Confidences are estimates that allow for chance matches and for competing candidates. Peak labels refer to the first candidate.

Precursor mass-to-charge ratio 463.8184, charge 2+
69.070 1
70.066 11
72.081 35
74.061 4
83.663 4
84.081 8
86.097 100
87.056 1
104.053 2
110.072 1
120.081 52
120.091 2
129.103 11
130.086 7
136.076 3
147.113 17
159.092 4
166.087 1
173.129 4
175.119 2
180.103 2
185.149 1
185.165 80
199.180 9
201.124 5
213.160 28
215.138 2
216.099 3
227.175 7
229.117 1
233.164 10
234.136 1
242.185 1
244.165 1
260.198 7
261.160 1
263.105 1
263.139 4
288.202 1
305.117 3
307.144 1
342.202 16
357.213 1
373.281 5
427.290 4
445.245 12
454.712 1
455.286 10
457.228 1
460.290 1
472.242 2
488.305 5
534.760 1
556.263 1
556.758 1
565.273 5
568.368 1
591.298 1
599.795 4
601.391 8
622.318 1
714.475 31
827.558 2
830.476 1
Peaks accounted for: {"imm. V": 72.081, "imm. K-NH3": 84.081, "imm. L/I": 86.097, "y1-H2O": 129.103, "y1-NH3": 130.086, "y1": 147.113, "a2": 185.165, "internal-IL-CO": 199.180, "internal-ID-CO": 201.124, "b2": 213.160, "internal-IL": 227.175, "internal-ID": 229.117, "y2-H2O": 242.185, "y2": 260.198, "internal-LID": 342.202, "y3": 373.281, "internal-ILID": 455.286, "y4": 488.305, "y5": 601.391, "y6": 714.475, "y7": 827.558}
Candidates, best first: {"VILIDILK": "99%"}
PTMs: none
Formula: C45H83N9O11
Monoisotopic mass: 925.6212 Da
Cleavages seen: 7 of 7
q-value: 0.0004
Protein match: PUM-HD domain-containing protein (PSYICH_LOCUS8521, A0A9P0GGS3)
Protein's organism: Psylliodes chrysocephalus

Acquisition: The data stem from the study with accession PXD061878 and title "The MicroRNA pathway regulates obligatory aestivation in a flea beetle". Organism(s): Psylliodes chrysocephalus. Sample conditions: material: whole body, adult females (pool of 4). Protease for the digest: trypsin. Recorded with HCD fragmentation (instrument: Q Exactive).